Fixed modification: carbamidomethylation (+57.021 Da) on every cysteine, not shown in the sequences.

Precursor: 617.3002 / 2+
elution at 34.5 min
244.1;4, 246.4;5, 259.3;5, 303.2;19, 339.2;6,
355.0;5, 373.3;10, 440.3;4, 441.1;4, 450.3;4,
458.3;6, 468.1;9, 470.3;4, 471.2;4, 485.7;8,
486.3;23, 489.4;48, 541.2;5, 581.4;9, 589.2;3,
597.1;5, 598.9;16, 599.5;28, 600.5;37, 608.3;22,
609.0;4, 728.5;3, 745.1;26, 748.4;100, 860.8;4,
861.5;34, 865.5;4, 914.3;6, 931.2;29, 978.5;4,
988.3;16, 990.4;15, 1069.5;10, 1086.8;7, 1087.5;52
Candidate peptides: {"GGEELMQWGVK": "99%"}
Modifications: none
Elemental formula: C54H84N14O17S
Calculated mass: 1232.5860 Da
Precursor mass error: -0.1 ppm
Intensity explained: 73%
Peak identities: 246.4 (y2 +VK), 303.2 (y3 +G), 489.4 (y4 +W), 748.4 (y6 +MQ), 861.5 (y7 +L), 990.4 (y8 +E), 244.1 (b3 +GGE), 373.3 (b4 +E), 486.3 (b5 +L), 745.1 (b7 +MQ), 931.2 (b8 +W), 988.3 (b9 +G), 1087.5 (b10 +V), 355.0 (b4-H2O), 468.1 (b5-H2O), 728.5 (b7-NH3), 914.3 (b8-NH3), 1069.5 (b10-H2O), 458.3 (a5), 608.3 (prec-H2O++)

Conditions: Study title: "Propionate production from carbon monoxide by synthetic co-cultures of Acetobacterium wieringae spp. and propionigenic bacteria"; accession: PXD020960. Species listed for the study: Acetobacterium wieringae and Anaerotignum neopropionicum DSM 3847. The sample: strain: Acetobacterium wieringae strain JM + Anaerotignum neopropionicum DSM 3847; material: cell pellet; treatment: carbon monoxide with 20 mM acetate; medium: basal medium with 1 mM formate, 0.1 g/L yeast extract, 20 mM acetate, CO/N2/CO2 (50:30:20) headspace; time: day 15; extract: SDS lysate, in-gel trypsin digest; fraction: gel slice 2. For digestion, trypsin was used. The peptide ions were fragmented by CID; the mass spectrometer was LTQ Orbitrap. Fragment tolerance: 0.5 m/z.